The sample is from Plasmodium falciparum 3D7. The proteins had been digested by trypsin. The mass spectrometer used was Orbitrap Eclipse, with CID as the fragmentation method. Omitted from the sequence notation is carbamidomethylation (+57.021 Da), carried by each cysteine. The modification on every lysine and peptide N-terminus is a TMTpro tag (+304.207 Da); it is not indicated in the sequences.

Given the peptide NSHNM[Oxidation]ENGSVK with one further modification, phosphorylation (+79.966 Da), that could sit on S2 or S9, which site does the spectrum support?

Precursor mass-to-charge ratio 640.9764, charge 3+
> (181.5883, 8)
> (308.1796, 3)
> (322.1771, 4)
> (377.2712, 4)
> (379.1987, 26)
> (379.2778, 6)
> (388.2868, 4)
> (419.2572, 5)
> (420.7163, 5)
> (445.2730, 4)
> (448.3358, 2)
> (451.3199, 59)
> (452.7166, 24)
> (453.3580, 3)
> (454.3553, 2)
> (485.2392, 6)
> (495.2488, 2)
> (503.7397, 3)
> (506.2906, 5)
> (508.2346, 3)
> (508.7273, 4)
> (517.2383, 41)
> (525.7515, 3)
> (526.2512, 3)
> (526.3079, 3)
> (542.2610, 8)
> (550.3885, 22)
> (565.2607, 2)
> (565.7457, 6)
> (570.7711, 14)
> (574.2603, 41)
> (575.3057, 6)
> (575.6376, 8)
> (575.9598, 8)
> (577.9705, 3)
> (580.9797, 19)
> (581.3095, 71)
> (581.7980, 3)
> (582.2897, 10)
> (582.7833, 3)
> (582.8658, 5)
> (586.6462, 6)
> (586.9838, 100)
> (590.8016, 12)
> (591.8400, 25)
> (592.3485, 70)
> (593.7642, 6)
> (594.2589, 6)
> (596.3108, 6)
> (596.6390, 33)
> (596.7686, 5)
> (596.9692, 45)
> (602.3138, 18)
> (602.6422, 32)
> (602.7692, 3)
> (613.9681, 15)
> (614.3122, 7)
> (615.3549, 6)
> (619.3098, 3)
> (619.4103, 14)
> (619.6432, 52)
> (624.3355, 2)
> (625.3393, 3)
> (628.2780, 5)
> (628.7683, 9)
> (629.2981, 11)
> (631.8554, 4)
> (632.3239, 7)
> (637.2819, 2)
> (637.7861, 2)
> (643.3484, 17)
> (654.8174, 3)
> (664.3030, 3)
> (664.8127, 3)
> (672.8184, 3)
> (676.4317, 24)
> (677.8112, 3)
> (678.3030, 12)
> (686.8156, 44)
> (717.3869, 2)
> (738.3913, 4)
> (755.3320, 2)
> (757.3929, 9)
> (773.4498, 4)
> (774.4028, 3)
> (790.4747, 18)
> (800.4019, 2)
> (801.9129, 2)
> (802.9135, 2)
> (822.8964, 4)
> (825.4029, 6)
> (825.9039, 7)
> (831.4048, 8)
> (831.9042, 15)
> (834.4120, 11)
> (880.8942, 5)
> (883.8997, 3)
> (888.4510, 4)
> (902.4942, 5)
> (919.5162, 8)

The site is S9, and the peptide is written NSHNM[Oxidation]ENGS[Phospho]VK. The ions b4++ at 379.1987, b6++ at 517.2383 and b7++ at 574.2603 fit S9 and not S2.

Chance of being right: 99%
Peak annotations:
m/z 322.1771: b3++
m/z 379.1987: b4++
m/z 419.2572: b1+
m/z 451.3199: y1+
m/z 452.7166: b5++
m/z 506.2906: b2+
m/z 508.2346: b6-H2O++
m/z 508.7273: b6-NH3++
m/z 517.2383: b6++
m/z 550.3885: y2+
m/z 565.7457: b7-NH3++
m/z 574.2603: b7++
m/z 590.8016: y8-H3PO4++
m/z 593.7642: b8-H2O++
m/z 594.2589: b8-NH3++
m/z 602.7692: b8++
m/z 615.3549: a3+
m/z 619.4103: y3-H3PO4+
m/z 619.6432: precursor-CH4SO+++
m/z 625.3393: b3-H2O+
m/z 637.2819: b9-H3PO4++
m/z 637.7861: b9-H3PO4++ 13C
m/z 643.3484: b3+
m/z 676.4317: y4-H3PO4+
m/z 686.8156: b10-H3PO4++
m/z 717.3869: y3+
m/z 757.3929: b4+
m/z 774.4028: y4+
m/z 790.4747: y5-H3PO4+
m/z 888.4510: y5+
m/z 919.5162: y6-H3PO4+